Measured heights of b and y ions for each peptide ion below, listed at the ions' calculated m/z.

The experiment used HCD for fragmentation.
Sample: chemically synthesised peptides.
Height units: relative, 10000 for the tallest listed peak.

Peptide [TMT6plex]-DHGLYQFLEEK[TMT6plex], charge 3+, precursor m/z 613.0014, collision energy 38
270.142 10000 (b3++), 326.684 8599 (b4++), 539.278 6802 (b3+),
376.276 6299 (y1+), 634.361 5698 (y3+), 652.362 5698 (b4+),
472.245 5200 (b6++), 505.318 5200 (y2+), 241.632 4099 (b2++),
408.216 3999 (b5++), 747.445 2700 (y4+), 345.197 2400 (b1+),
815.425 2400 (b5+), 482.256 1700 (b2+), 894.513 1400 (y5+),
943.484 1000 (b6+), 545.780 500 (b7++), 317.684 200 (y3++),
1022.572 200 (y6+), 1090.552 100 (b7+)

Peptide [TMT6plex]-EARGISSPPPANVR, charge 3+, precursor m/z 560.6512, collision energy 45
465.764 10000 (b7++), 653.373 6099 (y6+), 556.320 5801 (y5+),
175.119 5498 (y1+), 750.426 4600 (y7+), 562.817 2600 (b9++),
359.213 2000 (b1+), 293.679 1899 (b3++), 327.190 1801 (y6++),
514.290 1801 (b8++), 924.490 1600 (y9+), 430.250 1400 (b2+),
422.248 1200 (b6++), 837.458 1200 (y8+), 322.190 1000 (b4++),
661.370 1000 (y13++), 278.664 900 (y5++), 611.343 900 (b10++),
646.862 900 (b11++), 1094.595 900 (y11+), 274.187 800 (y2+),
459.267 800 (y4+), 930.521 600 (b7+), 375.716 500 (y7++),
703.883 500 (b12++), 378.732 400 (b5++), 388.230 400 (y3+),
843.489 400 (b6+), 586.351 300 (b3+), 643.372 300 (b4+),
1037.574 300 (y10+), 753.417 200 (b13++), 1321.734 100 (y13+)

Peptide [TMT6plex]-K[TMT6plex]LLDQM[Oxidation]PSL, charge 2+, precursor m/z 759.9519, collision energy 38
464.815 10000 (b4++), 528.845 7500 (b5++), 316.187 3601 (y3+),
602.362 2400 (b6++), 928.623 1700 (b4+), 1056.682 1600 (b5+),
219.134 1000 (y2+), 587.428 1000 (b1+), 700.512 600 (b2+),
813.596 500 (b3+), 694.405 400 (b8++), 1203.717 300 (b6+),
463.222 200 (y4+), 1300.770 200 (b7+)

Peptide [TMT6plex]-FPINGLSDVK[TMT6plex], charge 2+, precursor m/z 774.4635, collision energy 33
377.239 10000 (b1+), 1171.688 6099 (y9+), 475.344 5601 (y2+),
376.276 3701 (y1+), 1073.583 2200 (b8+), 677.403 1801 (y4+),
961.552 1600 (y7+), 847.509 1300 (y6+), 587.375 1200 (b3+),
586.348 900 (y9++), 701.418 800 (b4+), 590.371 700 (y3+),
871.524 700 (b6+), 790.487 500 (y5+), 474.291 400 (b2+),
758.440 400 (b5+)

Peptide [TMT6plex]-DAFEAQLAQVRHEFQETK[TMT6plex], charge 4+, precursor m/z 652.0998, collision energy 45
692.345 10000 (b4+), 563.303 6499 (b3+), 416.234 5698 (b2+),
763.382 3701 (b5+), 376.276 3501 (y1+), 477.323 2500 (y2+),
345.197 2400 (b1+), 891.441 2400 (b6+), 606.366 1700 (y3+),
801.433 1400 (y11++), 881.493 1000 (y5+), 734.425 800 (y4+),
1147.594 600 (y7+), 765.915 500 (y10++), 857.976 500 (y12++),
1010.536 500 (y6+), 701.886 400 (y9++), 729.899 400 (b11++),
798.428 300 (b12++), 1004.525 300 (b7+), 574.301 200 (y7++),
862.950 200 (b13++), 1075.562 200 (b8+), 754.401 100 (y17+++),
922.005 100 (y13++)

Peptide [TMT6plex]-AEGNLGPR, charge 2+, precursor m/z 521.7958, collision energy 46
601.314 10000 (b4+), 175.119 7598 (y1+), 613.342 2300 (y6+),
301.207 2000 (b1+), 430.250 1899 (b2+), 487.271 1899 (b3+),
272.172 1500 (y2+), 771.420 1500 (b6+), 329.193 1200 (y3+),
742.384 1000 (y7+), 714.398 900 (b5+), 442.277 600 (y4+)

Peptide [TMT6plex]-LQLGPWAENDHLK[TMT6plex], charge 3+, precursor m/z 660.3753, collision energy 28
376.276 10000 (y1+), 313.713 7998 (y3++), 489.360 7900 (y2+),
745.883 5698 (b11++), 428.248 5601 (y5++), 641.418 5498 (b4+),
626.419 3701 (y3+), 802.425 2900 (b12++), 1353.700 2400 (b10+),
492.769 2300 (y6++), 698.365 2300 (y10++), 855.489 2300 (y5+),
924.550 2300 (b6+), 371.226 2200 (y4++), 741.446 2100 (y4+),
528.288 2000 (y7++), 995.588 2000 (b7+), 584.397 1899 (b3+),
471.313 1801 (b2+), 343.254 1600 (b1+), 1124.630 1600 (b8+),
669.854 1500 (y9++), 984.531 1200 (y6+), 1055.568 800 (y7+),
1238.673 800 (b9+), 754.907 700 (y11++), 818.936 700 (y12++)

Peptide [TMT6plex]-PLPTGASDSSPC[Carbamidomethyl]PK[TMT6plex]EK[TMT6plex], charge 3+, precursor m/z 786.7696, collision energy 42
440.307 10000 (b2+), 376.276 3899 (y1+), 480.318 3101 (y4++),
959.629 3000 (y4+), 608.860 2300 (y6++), 505.318 1899 (y2+),
695.429 1700 (b5+), 968.525 1500 (b8+), 327.223 1400 (b1+),
766.466 1000 (b6+), 1216.712 1000 (y6+), 638.407 800 (b4+),
695.892 800 (y8++), 560.333 600 (y5++), 652.376 500 (y7++),
1055.557 500 (b9+), 1119.660 500 (y5+), 1142.589 500 (b10+),
853.498 300 (b7+), 862.576 300 (y3+), 1303.744 300 (y7+),
537.360 200 (b3+), 796.921 200 (y10++), 860.951 200 (y12++),
911.474 200 (y13++), 1390.776 200 (y8+), 1592.835 200 (y10+),
753.405 100 (y9++), 1016.543 100 (y15++)

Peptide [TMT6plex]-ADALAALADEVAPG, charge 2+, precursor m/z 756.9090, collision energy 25
173.092 10000 (y2+), 1340.726 5298 (b12+), 742.430 2900 (b6+),
855.514 2600 (b7+), 244.129 2100 (y3+), 926.551 2100 (b8+),
1269.689 2000 (b11+), 1170.620 1700 (b10+), 671.393 1300 (b5+),
1041.578 1100 (b9+), 487.271 300 (b3+), 600.355 300 (b4+)

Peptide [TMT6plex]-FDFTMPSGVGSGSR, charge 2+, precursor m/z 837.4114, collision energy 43
492.266 10000 (b2+), 740.382 4399 (b4+), 803.401 3501 (y9+),
639.334 3301 (b3+), 175.119 2800 (y1+), 1182.557 2800 (y12+),
871.422 2700 (b5+), 377.239 2400 (b1+), 934.441 1300 (y10+),
463.226 1100 (y5+), 619.316 900 (y7+), 1035.489 800 (y11+),
1297.584 800 (y13+), 319.172 700 (y3+), 406.204 600 (y4+),
562.294 500 (y6+), 706.348 500 (y8+), 262.151 400 (y2+),
1112.528 300 (b8+)